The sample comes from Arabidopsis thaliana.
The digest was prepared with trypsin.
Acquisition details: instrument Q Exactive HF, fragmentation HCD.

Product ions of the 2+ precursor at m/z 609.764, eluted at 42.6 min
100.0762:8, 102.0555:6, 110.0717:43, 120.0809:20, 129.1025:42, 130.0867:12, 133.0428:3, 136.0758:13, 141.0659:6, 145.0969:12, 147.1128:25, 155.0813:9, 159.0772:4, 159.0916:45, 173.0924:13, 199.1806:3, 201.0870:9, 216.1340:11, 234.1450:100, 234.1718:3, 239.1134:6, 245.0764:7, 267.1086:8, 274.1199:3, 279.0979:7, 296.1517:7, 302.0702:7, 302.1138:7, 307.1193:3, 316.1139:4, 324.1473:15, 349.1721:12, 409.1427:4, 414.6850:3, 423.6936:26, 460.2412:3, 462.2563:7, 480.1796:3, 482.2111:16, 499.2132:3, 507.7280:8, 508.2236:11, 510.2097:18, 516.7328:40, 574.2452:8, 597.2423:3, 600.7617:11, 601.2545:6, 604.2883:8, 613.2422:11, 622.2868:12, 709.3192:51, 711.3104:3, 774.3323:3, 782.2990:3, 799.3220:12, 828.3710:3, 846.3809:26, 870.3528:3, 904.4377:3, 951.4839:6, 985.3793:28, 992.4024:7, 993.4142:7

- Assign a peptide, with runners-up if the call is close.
  ADWHSC[Carbamidomethyl]LDSK (0.99)

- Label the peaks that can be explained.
  y1+ at 147.1128; y2+ at 234.1450; y3+ at 349.1721; y4+ at 462.2563; y5+ at 622.2868; y6+ at 709.3192; y7+ at 846.3809; y7++ at 423.6936; y8++ at 516.7328; y9++ at 574.2452; b4+ at 510.2097; b5+ at 597.2423; b7+ at 870.3528; b8+ at 985.3793; y1-H2O+ at 129.1025; y1-NH3+ at 130.0867; y2-H2O+ at 216.1340; y7-H2O+ at 828.3710; y7-H2O++ at 414.6850; y8-H2O++ at 507.7280; y8-NH3++ at 508.2236; a2+ at 159.0772; precursor-H2O++ at 600.7617; precursor-NH3++ at 601.2545; int C[Carbamidomethyl]L at 274.1199; int WH-CO at 296.1517; int DW at 302.1138; int WH at 324.1473; Imm-H at 110.0717; Imm-C(cam) at 133.0428; Imm-W at 159.0916

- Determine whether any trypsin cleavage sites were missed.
  There are none.

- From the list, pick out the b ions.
  b4, b5, b7 and b8.